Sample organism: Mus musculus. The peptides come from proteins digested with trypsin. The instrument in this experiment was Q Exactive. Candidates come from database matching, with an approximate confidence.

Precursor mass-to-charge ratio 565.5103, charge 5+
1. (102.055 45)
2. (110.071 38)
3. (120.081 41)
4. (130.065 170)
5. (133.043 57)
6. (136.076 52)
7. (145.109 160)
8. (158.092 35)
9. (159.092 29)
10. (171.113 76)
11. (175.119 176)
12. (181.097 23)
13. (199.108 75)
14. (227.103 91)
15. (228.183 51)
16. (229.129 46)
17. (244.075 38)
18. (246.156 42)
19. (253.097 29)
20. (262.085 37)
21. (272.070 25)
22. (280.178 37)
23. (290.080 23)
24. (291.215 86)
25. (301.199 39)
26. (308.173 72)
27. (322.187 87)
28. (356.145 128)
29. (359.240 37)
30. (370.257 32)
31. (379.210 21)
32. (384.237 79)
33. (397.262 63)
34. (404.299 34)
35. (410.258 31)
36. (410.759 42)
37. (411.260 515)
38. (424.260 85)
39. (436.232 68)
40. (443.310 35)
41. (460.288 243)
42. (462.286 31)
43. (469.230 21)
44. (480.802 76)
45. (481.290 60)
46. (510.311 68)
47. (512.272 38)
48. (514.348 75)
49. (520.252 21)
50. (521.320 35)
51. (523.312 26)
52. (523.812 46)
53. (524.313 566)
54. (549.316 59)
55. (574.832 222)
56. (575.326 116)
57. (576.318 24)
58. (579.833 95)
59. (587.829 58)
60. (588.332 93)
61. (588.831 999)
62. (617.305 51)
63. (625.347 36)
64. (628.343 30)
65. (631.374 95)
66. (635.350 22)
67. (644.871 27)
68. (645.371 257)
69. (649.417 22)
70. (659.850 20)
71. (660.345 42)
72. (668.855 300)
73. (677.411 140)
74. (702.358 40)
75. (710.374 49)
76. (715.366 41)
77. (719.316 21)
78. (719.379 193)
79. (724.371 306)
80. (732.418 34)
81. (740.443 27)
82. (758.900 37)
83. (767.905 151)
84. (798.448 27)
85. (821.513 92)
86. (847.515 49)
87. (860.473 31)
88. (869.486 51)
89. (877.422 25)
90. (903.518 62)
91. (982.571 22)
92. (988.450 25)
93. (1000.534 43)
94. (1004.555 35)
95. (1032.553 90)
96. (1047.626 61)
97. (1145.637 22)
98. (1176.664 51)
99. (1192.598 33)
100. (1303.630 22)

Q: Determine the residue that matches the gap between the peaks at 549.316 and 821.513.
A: The gap is 272.197, which matches lysine (K) with an iTRAQ 4-plex tag, residue mass 272.197.

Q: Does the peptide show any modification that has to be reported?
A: Yes, specifically an iTRAQ 4-plex tag on the N-terminus, an iTRAQ 4-plex tag on K5, carbamidomethylation on C12 and an iTRAQ 4-plex tag on K16.

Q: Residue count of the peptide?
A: A total of 21 residues.

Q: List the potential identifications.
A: (itraq4)-YAGLK(itraq4)PEELPTC(cam)ESLK(itraq4)DTIAR (very strong, 99%)

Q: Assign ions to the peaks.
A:
imm(E) 102.055
imm(C(cam)) 133.043
imm(Y) 136.076
intact tag 145.109
y1-NH3 158.092
int(GL) 171.113
y1 175.119
int(PT-H2O) 181.097
int(PT) 199.108
int(PE) 227.103
y2-NH3 229.129
int(TC(cam)-H2O) 244.075
y2 246.156
int(TC(cam)) 262.085
int(C(cam)E-H2O) 272.070
a1 280.178
int(C(cam)E) 290.080
b1 308.173
int(PEE) 356.145
y3 359.240
int(K(itraq4)P) 370.257
b2 379.210
b5(2+) 411.260
y6(2+) 424.260
b3 436.232
int(GLK(itraq4)) 443.310
y4 460.288
int(PEEL) 469.230
y7(2+) 480.802
y12(3+) 512.272
int(AGLK(itraq4)) 514.348
a4 521.320
b7(2+) 524.313
b4 549.316
b8(2+) 588.831
int(K(itraq4)PEE) 628.343
b9(2+) 645.371
y10-H2O(2+) 659.850
y10-NH3(2+) 660.345
y10(2+) 668.855
y11-H2O(2+) 710.374
y11(2+) 719.379
y12-H2O(2+) 758.900
y12(2+) 767.905
b5 821.513
y6 847.515

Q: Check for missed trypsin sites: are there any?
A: Number missed: 1, directly after K16.

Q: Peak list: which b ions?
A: b1, b2, b3, b4, b5, b7, b8 and b9.